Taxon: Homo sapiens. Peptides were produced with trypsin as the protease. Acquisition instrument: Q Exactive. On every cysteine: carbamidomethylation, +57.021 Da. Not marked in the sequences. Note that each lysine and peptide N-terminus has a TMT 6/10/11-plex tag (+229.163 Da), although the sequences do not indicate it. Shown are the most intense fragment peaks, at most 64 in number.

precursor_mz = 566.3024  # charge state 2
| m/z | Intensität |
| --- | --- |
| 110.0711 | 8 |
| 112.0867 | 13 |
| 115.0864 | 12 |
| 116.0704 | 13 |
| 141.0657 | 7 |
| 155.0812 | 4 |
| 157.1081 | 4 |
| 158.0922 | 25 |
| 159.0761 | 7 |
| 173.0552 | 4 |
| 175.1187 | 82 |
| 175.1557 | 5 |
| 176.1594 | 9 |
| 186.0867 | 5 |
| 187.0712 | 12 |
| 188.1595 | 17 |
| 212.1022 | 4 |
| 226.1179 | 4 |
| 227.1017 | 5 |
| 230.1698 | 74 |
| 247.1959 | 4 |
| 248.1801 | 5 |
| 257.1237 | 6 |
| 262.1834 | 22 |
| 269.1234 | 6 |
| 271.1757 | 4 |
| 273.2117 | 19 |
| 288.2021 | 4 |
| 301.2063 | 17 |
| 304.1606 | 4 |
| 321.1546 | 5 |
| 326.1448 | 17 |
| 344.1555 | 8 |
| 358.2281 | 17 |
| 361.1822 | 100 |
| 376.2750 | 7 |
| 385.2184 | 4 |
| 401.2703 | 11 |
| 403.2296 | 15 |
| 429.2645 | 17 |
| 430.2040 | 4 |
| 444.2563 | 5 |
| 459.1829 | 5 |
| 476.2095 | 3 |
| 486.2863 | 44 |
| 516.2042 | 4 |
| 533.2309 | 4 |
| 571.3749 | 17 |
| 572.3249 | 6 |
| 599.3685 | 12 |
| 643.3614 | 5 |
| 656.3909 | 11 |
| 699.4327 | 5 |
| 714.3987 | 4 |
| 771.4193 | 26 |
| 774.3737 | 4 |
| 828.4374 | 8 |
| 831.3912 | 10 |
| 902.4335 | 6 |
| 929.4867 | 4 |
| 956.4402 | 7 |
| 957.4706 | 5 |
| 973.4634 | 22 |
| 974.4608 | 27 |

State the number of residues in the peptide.
It has 10 residues.

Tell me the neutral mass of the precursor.
1130.590 Da, calculated as (m/z − 1.00728) × 2.

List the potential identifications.
AGAGLGDGER
Certainty: 99%

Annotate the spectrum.
361.1822 [y3], 175.1187 [y1], 230.1698 [intact tag], 486.2863 [b4], 771.4193 [b7], 158.0922 [y1-NH3], 273.2117 [a1], 358.2281 [b2], 429.2645 [b3], 571.3749 [a5], 301.2063 [b1], 112.0867 [imm R-NH3], 187.0712 [int(GE)], 599.3685 [b5], 401.2703 [a3], 656.3909 [b6], 831.3912 [y9], 828.4374 [b8], 344.1555 [y3-NH3], 159.0761 [int(GE-CO)], 186.0867 [int(GAG)], 459.1829 [y4-NH3], 516.2042 [y5-NH3], 157.1081 [y1-H2O], 533.2309 [y5], 173.0552 [int(GD)], 304.1606 [y2], 774.3737 [y8], 476.2095 [y4]

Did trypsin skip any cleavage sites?
Count: 0.

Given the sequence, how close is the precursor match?
The theoretical m/z is 566.3014, which gives an error of +1.7 ppm.